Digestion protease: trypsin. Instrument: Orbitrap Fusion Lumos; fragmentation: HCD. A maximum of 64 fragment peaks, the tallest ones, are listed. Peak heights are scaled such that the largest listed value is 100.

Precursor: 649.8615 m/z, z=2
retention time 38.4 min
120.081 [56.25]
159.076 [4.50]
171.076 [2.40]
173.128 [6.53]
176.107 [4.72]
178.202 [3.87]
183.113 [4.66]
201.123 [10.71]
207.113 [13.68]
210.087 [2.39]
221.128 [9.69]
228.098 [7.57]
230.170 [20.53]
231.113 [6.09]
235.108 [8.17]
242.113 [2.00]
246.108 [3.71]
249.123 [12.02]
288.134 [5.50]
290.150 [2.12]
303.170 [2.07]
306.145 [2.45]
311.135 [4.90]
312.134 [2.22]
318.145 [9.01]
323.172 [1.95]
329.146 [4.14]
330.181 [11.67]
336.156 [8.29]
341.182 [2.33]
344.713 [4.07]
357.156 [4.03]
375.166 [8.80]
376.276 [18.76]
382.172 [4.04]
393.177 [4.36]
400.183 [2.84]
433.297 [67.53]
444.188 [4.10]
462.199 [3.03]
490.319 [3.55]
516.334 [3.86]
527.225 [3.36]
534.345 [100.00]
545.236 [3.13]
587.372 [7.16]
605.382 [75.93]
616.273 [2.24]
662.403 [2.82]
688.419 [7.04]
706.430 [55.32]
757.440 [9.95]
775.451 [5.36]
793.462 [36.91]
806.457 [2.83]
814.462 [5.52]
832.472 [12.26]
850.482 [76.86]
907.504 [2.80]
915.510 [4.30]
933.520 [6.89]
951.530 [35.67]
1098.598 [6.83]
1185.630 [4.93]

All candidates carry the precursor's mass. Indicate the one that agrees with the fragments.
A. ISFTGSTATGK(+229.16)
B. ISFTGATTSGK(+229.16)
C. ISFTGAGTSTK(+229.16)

ISFTGSTATGK(+229.16), option A. The counts of b and y ions that match are 11 for A, 8 for B and 7 for C.

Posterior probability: 0.99
What each peak is:
imm F: 120.081
internal TG: 159.076
a2: 173.128
b2-18: 183.113
b2: 201.123
internal SF-28: 207.113
internal FT-28: 221.128
internal TGS-18: 228.098
tag ion: 230.170
internal FT-18: 231.113
internal SF: 235.108
internal TGS: 246.108
internal FT: 249.123
internal FTG-18: 288.134
internal FTG: 306.145
internal SFT-18: 318.145
b3-18: 330.181
internal SFT: 336.156
y5-18^2: 344.713
y1: 376.276
internal SFTG: 393.177
y2: 433.297
y3-18: 516.334
y3: 534.345
y4-18: 587.372
y4: 605.382
y5-18: 688.419
y5: 706.430
y6-18: 775.451
y6: 793.462
y7-18: 832.472
y7: 850.482
y8-18: 933.520
y8: 951.530
y9: 1098.598
y10: 1185.630